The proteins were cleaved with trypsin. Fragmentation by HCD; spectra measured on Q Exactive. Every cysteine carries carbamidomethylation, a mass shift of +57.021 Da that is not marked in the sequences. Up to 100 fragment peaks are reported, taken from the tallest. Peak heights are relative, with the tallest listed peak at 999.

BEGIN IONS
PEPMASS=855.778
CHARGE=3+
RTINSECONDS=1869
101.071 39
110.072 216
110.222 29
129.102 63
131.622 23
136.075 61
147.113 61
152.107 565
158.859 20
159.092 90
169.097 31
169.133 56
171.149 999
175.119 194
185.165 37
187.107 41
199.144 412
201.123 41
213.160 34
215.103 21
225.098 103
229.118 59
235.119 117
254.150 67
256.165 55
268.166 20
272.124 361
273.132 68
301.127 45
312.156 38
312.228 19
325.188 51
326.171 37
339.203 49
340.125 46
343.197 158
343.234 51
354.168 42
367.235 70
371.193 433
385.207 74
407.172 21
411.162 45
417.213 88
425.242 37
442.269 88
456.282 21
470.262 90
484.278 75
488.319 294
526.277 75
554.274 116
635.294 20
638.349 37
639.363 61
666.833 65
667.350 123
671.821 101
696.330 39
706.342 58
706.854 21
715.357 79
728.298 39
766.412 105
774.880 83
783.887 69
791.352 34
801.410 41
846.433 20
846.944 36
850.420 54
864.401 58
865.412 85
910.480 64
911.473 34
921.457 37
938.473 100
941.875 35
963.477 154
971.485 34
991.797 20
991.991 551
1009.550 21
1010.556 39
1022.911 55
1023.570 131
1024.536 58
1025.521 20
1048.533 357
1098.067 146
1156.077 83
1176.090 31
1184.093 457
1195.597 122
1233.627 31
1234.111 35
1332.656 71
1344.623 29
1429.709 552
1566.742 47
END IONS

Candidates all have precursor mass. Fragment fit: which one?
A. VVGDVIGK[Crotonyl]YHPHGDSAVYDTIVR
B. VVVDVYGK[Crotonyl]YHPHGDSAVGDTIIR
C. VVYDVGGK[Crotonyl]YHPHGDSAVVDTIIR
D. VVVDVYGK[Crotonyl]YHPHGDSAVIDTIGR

A, VVGDVIGK[Crotonyl]YHPHGDSAVYDTIVR. Matched b and y ions: 20 for A, 4 for B, 5 for C and 4 for D.

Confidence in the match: 99%
Assigned peaks:
- 110.072: immonium H
- 136.075: immonium Y
- 171.149: a2+
- 175.119: y1+
- 185.165: int(VI-CO)
- 187.107: int(DV-CO)
- 199.144: b2+
- 213.160: int(VI)
- 215.103: int(DV)
- 235.119: int(HP)
- 254.150: int(GK[Crotonyl])
- 256.165: b3+
- 272.124: int(VGD)
- 343.197: a4+
- 367.235: int(IGK[Crotonyl])
- 371.193: b4+
- 385.207: int(GDVI)
- 417.213: int(GK[Crotonyl]Y)
- 442.269: a5+
- 470.262: b5+
- 488.319: y4+
- 554.274: int(GK[Crotonyl]YH)
- 666.833: y12++
- 715.357: y13++
- 766.412: y6+
- 774.880: y14-H2O++
- 783.887: y14++
- 865.412: y15++
- 963.477: y16++
- 991.991: y17++
- 1048.533: y18++
- 1098.067: y19++
- 1184.093: y21++
- 1195.597: y11+
- 1233.627: y22++
- 1332.656: y12+
- 1429.709: y13+